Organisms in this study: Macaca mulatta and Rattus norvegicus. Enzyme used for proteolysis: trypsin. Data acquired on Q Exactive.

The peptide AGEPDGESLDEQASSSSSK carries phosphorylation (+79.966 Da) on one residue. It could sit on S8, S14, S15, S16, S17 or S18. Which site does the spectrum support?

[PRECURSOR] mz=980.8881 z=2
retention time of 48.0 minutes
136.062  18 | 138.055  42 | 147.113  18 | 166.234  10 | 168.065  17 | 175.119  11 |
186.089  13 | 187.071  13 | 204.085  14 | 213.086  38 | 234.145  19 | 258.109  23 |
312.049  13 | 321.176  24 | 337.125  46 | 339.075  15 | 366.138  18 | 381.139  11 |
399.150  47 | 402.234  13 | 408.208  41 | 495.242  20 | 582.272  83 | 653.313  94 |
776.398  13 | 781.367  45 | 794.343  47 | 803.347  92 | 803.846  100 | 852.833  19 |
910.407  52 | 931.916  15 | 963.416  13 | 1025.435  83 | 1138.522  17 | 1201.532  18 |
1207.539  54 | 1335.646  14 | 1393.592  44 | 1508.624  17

Supporting ion data: y6 at 582.272, y7 at 653.313 and y10 at 1025.435. Fit: S8, not S14. The fragment evidence, y6 at 582.272, y7 at 653.313 and y10 at 1025.435, agrees with S8 but not with S15. For y6 at 582.272, y7 at 653.313 and y10 at 1025.435, S8 gives a match and placement on S16 gives none. The modification is placed on S8, which gives AGEPDGES[Phospho]LDEQASSSSSK.

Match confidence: very strong, 99%
Peak annotations: 147.11 y1, 187.07 internal GE, 213.09 internal PD, 234.15 y2, 258.11 b3, 321.18 y3, 399.15 internal GEPD, 408.21 y4, 495.24 y5, 582.27 y6, 653.31 y7, 781.37 y8, 803.35 y16-H3PO4++, 803.85 y16-H3PO4++ 13C, 910.41 y9, 1025.44 y10, 1138.52 y11, 1207.54 y12-H3PO4, 1393.59 y14-H3PO4, 1508.62 y15-H3PO4